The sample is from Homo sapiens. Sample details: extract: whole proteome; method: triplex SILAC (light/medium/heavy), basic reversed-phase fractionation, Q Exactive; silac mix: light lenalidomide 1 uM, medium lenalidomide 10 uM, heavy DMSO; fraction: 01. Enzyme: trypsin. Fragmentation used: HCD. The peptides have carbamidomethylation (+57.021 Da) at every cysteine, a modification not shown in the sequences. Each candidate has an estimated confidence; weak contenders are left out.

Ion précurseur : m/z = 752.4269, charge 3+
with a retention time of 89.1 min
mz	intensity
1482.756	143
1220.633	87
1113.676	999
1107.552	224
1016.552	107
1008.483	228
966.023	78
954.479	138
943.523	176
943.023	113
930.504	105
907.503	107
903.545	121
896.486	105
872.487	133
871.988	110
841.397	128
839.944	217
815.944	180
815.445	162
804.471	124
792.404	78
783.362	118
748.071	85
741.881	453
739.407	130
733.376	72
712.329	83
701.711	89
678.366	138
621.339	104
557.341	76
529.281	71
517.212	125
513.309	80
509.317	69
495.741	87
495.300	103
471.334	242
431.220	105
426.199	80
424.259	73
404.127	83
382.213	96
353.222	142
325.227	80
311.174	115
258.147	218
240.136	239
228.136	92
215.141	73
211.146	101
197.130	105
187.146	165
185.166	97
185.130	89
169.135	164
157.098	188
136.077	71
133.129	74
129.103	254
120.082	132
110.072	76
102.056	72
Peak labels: {"immonium F": 120.082, "a2": 129.103, "b2": 157.098, "b3-H2O": 240.136, "b3": 258.147, "int(PVK)": 325.227, "b4-H2O": 353.222, "int(GADC)": 404.127, "b5-H2O": 424.259, "y4": 471.334, "b6-H2O": 495.300, "b6": 513.309, "y10²⁺": 557.341, "y7": 804.471, "y15²⁺": 815.445, "y15²⁺ iso1": 815.944, "y16²⁺": 871.988, "y16²⁺ iso1": 872.487, "y8": 903.545, "y17²⁺": 907.503, "y18²⁺": 943.023, "y18²⁺ iso1": 943.523, "y10": 1113.676}
Likeliest peptide: GVTIAALGADCIPIVFADPVKK
Reliability: very likely
Could also be: -
Modifications: only the fixed ones
Precursor mass error: +8.6 ppm
From protein: Purine nucleoside phosphorylase LACC1 (LACC1, Q8IV20)
Neutral mass: 2254.259 Da
Residues whose order the peaks leave open: G1-V2, G8-I12, P13-I14, F16-D18, P19-K22